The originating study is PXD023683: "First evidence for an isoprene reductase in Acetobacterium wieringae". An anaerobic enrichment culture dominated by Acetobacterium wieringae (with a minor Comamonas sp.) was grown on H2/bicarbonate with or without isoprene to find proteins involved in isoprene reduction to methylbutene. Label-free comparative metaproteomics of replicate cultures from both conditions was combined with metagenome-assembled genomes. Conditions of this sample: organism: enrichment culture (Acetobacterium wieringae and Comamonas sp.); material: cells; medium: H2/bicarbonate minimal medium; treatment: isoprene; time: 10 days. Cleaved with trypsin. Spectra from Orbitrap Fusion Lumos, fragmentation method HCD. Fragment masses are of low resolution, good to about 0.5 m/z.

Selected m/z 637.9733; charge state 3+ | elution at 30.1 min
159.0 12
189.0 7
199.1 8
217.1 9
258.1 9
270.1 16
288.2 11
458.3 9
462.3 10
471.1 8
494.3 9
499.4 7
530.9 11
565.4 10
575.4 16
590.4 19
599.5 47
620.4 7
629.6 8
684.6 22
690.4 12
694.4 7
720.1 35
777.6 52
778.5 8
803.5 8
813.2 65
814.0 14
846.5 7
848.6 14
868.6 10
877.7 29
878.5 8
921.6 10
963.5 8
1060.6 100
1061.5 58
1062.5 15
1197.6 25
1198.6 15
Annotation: 462.3 y4; 575.4 y5; 690.4 y6; 848.6 y8; 963.5 y9; 1060.6 y10; 530.9 y10++; 1197.6 y11; 599.5 y11++; 684.6 y13++; 720.1 y14++; 777.6 y15++; 877.7 y17++; 159.0 b2; 590.4 y11-H2O++; 868.6 y17-H2O++; 270.1 b3-H2O or y2-H2O; 288.2 y2 or b3; 813.2 y16++ or b17++; 1061.5 y10 M+1; 1198.6 y11 M+1
Proposed sequence: ASEADAAVHPDASDLSSLR
Conf.: 0.99
Chemical formula: C78H126N24O32
Theoretical neutral mass: 1910.8970 Da
Precursor error: +0.6 ppm
Measured neutral mass: 1910.898 Da